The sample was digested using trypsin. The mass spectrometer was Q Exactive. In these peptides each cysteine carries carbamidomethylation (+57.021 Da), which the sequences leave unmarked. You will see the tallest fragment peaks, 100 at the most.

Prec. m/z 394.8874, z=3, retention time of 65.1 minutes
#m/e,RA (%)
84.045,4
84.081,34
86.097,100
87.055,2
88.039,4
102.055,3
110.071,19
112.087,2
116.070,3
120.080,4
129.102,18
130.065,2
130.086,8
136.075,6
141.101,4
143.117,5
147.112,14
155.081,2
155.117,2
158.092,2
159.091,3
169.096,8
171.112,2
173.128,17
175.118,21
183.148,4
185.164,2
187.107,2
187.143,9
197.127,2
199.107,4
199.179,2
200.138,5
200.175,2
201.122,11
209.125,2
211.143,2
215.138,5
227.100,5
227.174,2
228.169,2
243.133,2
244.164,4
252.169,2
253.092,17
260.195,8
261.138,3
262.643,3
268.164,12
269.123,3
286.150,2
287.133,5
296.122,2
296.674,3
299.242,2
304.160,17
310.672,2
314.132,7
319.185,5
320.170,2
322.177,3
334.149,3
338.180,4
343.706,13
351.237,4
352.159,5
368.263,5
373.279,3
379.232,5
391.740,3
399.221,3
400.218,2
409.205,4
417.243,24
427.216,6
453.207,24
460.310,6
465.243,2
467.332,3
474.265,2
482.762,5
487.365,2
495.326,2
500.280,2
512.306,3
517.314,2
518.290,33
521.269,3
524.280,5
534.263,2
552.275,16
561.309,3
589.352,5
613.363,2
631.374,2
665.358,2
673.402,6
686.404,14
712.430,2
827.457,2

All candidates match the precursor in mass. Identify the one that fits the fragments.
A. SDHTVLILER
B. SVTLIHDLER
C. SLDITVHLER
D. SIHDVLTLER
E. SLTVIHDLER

SIHDVLTLER, choice D.

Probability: 99%
Ion assignments:
y(1) 175.118
y(2) 304.160
y(3) 417.243
y(3)++ 209.125
y(4) 518.290
y(5) 631.374
b(2) 201.122
b(3) 338.180
b(4) 453.207
b(5) 552.275
b(6) 665.358
y(1)-NH3 158.092
y(2)-H2O 286.150
y(2)-NH3 287.133
y(3)-NH3 400.218
y(4)-H2O 500.280
y(5)-H2O 613.363
y(6)-H2O 712.430
y(7)-H2O 827.457
y(8)-H2O++ 482.762
b(3)-H2O 320.170
b(5)-H2O 534.263
a(2) 173.128
a(5) 524.280
internal LT-CO 187.143
internal LT-H2O 197.127
internal LT 215.138
internal LE 243.133
internal HD 253.092
internal HDV 352.159
internal IHDV 465.243
Imm-E-H2O 84.045
Imm-L/I 86.097
Imm-D 88.039
Imm-E 102.055
Imm-H 110.071
Imm-R-NH3 112.087
Probable second peptide in the scan: KVPAVPESLLK [z=3] - y(1) 147.112, b(2) 228.169, y(2) 260.195, y(3) 373.279, y(4) 460.310, b(5) 495.326, y(5) 589.352, y(6) 686.404